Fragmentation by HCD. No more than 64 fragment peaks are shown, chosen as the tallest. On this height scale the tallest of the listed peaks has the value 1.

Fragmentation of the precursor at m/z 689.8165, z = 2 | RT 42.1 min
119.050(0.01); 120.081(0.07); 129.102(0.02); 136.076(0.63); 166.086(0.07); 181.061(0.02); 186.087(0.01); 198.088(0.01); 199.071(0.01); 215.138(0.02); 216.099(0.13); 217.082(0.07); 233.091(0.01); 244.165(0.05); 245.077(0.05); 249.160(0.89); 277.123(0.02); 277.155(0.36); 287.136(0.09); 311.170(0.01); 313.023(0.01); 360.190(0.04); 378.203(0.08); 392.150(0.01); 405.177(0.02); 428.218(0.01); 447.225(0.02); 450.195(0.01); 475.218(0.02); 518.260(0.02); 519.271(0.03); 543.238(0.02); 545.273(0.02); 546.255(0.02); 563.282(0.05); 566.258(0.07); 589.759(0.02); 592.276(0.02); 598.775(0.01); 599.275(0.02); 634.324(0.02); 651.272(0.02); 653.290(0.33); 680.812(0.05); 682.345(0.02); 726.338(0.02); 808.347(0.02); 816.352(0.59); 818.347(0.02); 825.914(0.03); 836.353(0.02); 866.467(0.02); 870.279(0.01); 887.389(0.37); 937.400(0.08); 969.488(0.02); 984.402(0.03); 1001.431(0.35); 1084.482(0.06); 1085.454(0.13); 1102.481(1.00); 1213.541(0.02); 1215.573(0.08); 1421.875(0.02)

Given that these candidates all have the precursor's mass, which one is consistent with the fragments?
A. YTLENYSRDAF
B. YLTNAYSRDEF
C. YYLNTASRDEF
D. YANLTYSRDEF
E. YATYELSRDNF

YLTNAYSRDEF, option B. b and y ion matches: 5 for A, 12 for B, 7 for C, 9 for D and 3 for E.

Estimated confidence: 99%
Fragment ions: 120.081: immonium F; 136.076: immonium Y; 166.086: y1; 186.087: internal-NA; 198.088: internal-TN-H2O; 215.138: internal-LT; 216.099: internal-TN; 217.082: internal-DE-CO; 245.077: internal-DE; 249.160: a2; 277.155: b2; 287.136: internal-TNA; 360.190: b3-H2O; 378.203: b3; 450.195: internal-TNAY; 475.218: b4-NH3; 545.273: b5-H2O; 546.255: b5-NH3; 563.282: b5; 566.258: y4; 599.275: y10-H2O^2+; 653.290: y5; 680.812: precursor-H2O^2+; 816.352: y6; 887.389: y7; 984.402: y8-NH3; 1001.431: y8; 1085.454: y9-NH3; 1102.481: y9; 1213.541: b10; 1215.573: y10